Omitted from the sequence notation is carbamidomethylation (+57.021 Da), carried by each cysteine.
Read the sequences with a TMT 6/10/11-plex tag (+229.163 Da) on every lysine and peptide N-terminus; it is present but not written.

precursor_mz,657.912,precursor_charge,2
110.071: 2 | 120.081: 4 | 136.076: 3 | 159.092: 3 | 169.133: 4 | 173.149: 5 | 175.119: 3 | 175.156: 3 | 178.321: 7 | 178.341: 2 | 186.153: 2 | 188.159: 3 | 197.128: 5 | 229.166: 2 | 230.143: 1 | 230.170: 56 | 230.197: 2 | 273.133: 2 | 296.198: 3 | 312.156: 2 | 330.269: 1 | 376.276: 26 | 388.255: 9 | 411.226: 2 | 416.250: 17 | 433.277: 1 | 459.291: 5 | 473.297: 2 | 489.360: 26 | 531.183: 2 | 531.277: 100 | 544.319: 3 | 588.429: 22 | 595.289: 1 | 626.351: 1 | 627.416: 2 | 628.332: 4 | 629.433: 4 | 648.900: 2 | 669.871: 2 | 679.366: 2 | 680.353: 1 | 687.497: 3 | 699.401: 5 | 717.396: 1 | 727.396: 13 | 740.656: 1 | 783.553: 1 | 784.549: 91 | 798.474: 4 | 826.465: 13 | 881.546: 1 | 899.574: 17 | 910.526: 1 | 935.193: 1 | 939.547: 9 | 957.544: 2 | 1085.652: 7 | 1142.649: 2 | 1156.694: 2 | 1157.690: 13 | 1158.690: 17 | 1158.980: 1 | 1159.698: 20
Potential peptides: {"WDPVVLK": "very high"}
Chemical formula: C58[13C]8H105N11[15N]2O14
Matched intensity: 75%
Taxon: Homo sapiens
Measured neutral mass: 1313.809 Da
Ion assignments:
mz,ion
159.09,Imm-W
169.13,internal-PV-CO
197.13,internal-PV
230.17,intact tag
296.20,internal-PVV
312.16,internal-DPV
376.28,y1
388.26,a1
411.23,internal-DPVV
416.25,b1
489.36,y2
531.28,b2
588.43,y3
628.33,b3
687.50,y4
699.40,a4
727.40,b4
784.55,y5
798.47,a5
826.47,b5
899.57,y6
939.55,b6

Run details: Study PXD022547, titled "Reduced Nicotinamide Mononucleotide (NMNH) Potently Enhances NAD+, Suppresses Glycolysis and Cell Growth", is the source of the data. Species of origin: Homo sapiens. Experimental condition: material: cultured cells. Peptides were generated by digestion with trypsin. The measurements used Orbitrap Fusion Lumos as the mass spectrometer and HCD for fragmentation.